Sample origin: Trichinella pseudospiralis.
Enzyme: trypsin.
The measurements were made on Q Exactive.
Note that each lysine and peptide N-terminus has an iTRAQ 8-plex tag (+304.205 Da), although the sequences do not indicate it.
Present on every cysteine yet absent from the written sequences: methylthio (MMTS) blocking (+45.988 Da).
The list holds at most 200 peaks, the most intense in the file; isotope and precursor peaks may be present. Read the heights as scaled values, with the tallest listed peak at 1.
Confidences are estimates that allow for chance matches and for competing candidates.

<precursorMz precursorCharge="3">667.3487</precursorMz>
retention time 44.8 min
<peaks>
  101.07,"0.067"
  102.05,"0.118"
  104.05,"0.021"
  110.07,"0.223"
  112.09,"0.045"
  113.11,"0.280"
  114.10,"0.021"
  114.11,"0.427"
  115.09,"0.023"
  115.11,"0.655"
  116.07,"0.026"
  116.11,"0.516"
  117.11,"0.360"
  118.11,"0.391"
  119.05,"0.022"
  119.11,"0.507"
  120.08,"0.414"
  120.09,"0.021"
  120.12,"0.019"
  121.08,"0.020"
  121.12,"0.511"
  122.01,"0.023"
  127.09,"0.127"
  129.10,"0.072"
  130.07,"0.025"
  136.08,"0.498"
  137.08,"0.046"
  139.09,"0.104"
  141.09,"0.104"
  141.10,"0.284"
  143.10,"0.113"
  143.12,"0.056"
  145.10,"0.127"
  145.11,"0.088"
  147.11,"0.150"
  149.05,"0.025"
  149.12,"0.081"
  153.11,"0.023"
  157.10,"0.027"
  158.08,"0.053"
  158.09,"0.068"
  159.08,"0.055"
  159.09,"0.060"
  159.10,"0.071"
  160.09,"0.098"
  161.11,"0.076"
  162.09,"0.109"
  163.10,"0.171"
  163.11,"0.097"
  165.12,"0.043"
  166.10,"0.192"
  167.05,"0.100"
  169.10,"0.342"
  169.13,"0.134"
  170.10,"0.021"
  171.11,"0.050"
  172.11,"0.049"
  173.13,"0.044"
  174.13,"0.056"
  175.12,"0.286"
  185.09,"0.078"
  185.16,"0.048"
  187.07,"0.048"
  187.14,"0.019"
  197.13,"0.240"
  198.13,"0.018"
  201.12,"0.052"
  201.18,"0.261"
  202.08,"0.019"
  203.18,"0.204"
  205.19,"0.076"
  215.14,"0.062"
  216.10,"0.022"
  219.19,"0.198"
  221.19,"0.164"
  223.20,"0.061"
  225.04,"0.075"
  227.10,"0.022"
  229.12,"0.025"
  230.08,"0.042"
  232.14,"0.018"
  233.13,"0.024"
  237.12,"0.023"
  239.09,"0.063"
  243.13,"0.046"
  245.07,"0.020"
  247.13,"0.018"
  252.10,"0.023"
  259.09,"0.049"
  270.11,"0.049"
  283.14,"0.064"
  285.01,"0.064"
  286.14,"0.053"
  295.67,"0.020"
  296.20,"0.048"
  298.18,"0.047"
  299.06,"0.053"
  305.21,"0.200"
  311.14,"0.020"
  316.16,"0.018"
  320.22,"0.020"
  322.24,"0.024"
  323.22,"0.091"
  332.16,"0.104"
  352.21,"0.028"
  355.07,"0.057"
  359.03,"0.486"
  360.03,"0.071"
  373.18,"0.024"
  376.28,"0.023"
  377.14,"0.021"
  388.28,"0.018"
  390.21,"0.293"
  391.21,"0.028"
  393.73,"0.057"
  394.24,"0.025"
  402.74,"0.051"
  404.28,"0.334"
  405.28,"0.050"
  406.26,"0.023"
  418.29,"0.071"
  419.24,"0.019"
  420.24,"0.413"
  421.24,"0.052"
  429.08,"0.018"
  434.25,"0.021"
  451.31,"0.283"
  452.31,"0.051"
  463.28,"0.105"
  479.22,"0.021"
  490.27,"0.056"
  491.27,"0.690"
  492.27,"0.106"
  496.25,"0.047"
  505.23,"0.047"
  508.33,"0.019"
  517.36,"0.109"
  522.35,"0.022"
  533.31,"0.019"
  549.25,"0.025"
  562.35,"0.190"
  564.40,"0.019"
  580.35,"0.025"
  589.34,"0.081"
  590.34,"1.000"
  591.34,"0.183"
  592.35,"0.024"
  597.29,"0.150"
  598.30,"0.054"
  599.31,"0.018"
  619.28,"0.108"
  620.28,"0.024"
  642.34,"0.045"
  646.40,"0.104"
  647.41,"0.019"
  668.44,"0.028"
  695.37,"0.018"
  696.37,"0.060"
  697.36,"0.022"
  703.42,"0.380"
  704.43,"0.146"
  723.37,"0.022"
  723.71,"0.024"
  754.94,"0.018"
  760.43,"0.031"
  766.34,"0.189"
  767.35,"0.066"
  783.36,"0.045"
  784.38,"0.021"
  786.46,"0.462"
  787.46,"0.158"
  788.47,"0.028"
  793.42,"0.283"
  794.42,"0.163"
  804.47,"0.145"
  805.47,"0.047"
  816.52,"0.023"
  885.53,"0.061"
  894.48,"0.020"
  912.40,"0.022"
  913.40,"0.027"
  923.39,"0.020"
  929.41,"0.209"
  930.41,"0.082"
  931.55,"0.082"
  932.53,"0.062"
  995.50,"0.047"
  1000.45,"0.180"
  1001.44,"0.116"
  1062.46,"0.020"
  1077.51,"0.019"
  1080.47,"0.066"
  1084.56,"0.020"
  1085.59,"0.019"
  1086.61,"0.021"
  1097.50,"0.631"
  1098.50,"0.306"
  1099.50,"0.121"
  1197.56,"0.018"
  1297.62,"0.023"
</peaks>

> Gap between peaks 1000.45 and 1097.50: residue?
A residue mass of 97.05, that of proline (P), matches the observed gap of 97.05.

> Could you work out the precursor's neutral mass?
1999.024 Da, the result of (m/z minus 1.00728) times 3.

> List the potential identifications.
DAVITVPAYFNDSQR
ID confidence: 99%

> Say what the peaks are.
101.07 (immonium Q) | 112.09 (immonium R-17) | 113.11 (reporter) | 114.10 (reporter) | 114.11 (reporter) | 115.11 (reporter) | 116.11 (reporter) | 117.11 (reporter) | 118.11 (reporter) | 119.11 (reporter) | 120.12 (reporter) | 121.12 (reporter) | 136.08 (immonium Y) | 137.08 (immonium Y isotope) | 141.10 (int. PA-28) | 143.12 (int. AV-28) | 158.09 (y(1)-17) | 169.10 (int. PA) | 169.13 (int. VP-28) | 170.10 (int. PA isotope) | 171.11 (int. AV) | 173.13 (int. TV-28) | 175.12 (y(1)) | 187.14 (int. IT-28) | 197.13 (int. VP) | 198.13 (int. VP isotope) | 201.12 (int. TV) | 202.08 (int. ND-28) | 215.14 (int. IT) | 216.10 (int. SQ) | 230.08 (int. ND) | 283.14 (int. YF-28) | 298.18 (int. TVP) | 311.14 (int. YF) | 332.16 (int. PAY) | 373.18 (y(3)-17) | 377.14 (int. FND) | 390.21 (y(3)) | 391.21 (y(3) isotope) | 420.24 (b(1)) | 421.24 (b(1) isotope) | 463.28 (a(2)) | 479.22 (int. PAYF) | 491.27 (b(2)) | 492.27 (b(2) isotope) | 505.23 (y(4)) | 549.25 (y(9)^2+) | 562.35 (a(3)) | 590.34 (b(3)) | 591.34 (b(3) isotope) | 592.35 (b(3) 2nd isotope) | 619.28 (y(5)) | 620.28 (y(5) isotope) | 703.42 (b(4)) | 704.43 (b(4) isotope) | 766.34 (y(6)) | 786.46 (b(5)-18) | 787.46 (b(5)-18 isotope) | 804.47 (b(5)) | 805.47 (b(5) isotope) | 885.53 (b(6)-18) | 929.41 (y(7)) | 930.41 (y(7) isotope) | 1000.45 (y(8)) | 1001.44 (y(8) isotope) | 1080.47 (y(9)-17) | 1097.50 (y(9)) | 1098.50 (y(9) isotope) | 1099.50 (y(9) 2nd isotope) | 1297.62 (y(11))

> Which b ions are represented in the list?
b1, b2, b3, b4 and b5.

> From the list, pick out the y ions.
y1, y3, y4, y5, y6, y7, y8, y9 and y11.

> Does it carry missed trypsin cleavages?
Count: 0.